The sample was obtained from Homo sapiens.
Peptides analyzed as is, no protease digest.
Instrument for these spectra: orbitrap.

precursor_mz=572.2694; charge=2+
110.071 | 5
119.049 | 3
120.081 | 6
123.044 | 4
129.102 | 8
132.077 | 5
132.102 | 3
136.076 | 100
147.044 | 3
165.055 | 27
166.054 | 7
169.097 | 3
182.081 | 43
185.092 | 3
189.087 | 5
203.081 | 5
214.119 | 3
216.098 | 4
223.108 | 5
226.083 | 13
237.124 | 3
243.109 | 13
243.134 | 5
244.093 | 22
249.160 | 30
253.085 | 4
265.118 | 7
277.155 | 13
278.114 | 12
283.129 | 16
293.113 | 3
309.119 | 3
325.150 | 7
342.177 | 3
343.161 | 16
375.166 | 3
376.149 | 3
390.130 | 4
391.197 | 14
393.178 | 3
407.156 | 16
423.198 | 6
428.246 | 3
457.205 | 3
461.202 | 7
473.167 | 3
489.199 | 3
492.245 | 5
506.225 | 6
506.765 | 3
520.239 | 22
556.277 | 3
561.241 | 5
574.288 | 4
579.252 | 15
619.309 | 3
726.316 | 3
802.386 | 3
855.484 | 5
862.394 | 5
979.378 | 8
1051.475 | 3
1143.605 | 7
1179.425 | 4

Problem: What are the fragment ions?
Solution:
* 182.081 = y1+ +Y
* 283.129 = y2+ +T
* 277.155 = b2+ +IY
* 391.197 = b3+ +N
* 520.239 = b4+ +E
* 619.309 = b5+ +V
* 265.118 = y2-H2O+
* 393.178 = y3-H2O+
* 249.160 = a2+
* 492.245 = a4+
* 214.119 = VN internal
* 216.098 = NE-CO internal
* 226.083 = NE-H2O internal
* 243.109 = NQ internal
* 244.093 = NE internal
* 278.114 = YN internal
* 325.150 = NEV-H2O internal
* 342.177 = VNQ internal
* 343.161 = NEV internal
* 407.156 = YNE internal
* 457.205 = NEVN internal
* 506.225 = YNEV internal
* 136.076 = Y immonium

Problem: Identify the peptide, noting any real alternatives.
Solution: IYNEVNQTY (prob. 99%)